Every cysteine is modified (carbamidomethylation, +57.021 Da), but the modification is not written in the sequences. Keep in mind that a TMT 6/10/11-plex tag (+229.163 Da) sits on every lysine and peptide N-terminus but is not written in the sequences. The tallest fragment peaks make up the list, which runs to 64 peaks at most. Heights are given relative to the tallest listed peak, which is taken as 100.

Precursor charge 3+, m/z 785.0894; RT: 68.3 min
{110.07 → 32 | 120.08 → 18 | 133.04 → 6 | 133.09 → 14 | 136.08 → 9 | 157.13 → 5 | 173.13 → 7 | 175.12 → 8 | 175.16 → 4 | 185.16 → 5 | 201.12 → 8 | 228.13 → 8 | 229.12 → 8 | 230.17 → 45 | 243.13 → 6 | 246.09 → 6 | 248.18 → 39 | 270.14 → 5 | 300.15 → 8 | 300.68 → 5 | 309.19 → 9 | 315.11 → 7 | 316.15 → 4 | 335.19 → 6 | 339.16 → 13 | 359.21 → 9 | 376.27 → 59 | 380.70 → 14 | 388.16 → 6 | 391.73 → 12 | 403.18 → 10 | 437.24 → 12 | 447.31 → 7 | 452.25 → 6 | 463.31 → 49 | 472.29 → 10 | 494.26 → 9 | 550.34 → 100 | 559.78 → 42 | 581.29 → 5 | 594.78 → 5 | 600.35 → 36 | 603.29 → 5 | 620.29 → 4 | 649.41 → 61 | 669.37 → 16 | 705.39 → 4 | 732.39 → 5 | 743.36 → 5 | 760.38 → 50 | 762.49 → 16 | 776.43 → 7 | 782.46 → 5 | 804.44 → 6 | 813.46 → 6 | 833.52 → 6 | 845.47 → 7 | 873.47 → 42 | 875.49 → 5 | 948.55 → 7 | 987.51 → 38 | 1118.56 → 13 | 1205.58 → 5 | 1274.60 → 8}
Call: ELQCINMSSLDALVSSK
Est. probability: 0.99
PTMs: only the fixed ones; Elemental formula: C94[13C]8H175N23[15N]2O33S2; Monoisotopic mass: 2352.2435 Da; Precursor mass error: +1.2 ppm; Matched intensity: 64%; Precursor neutral mass: 2352.246 Da
Ions assigned: Imm-C(cam) (133.04) | internal SL-28 (173.13) | internal SL (201.12) | internal IN (228.13) | internal LD (229.12) | intact tag (230.17) | internal NM (246.09) | internal LDA (300.15) | internal SLD (316.15) | b1 (359.21) | y1 (376.27) | internal CIN (388.16) | internal SSLD (403.18) | y2 (463.31) | b2 (472.29) | y3 (550.34) | b3 (600.35) | y4 (649.41) | y12-17^2 (732.39) | b4-17 (743.36) | b4 (760.38) | y5 (762.49) | y6 (833.52) | a5 (845.47) | b5 (873.47) | y7 (948.55) | b6 (987.51) | b7 (1118.56) | b8 (1205.58) | b9-18 (1274.60)

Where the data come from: The protease used was trypsin.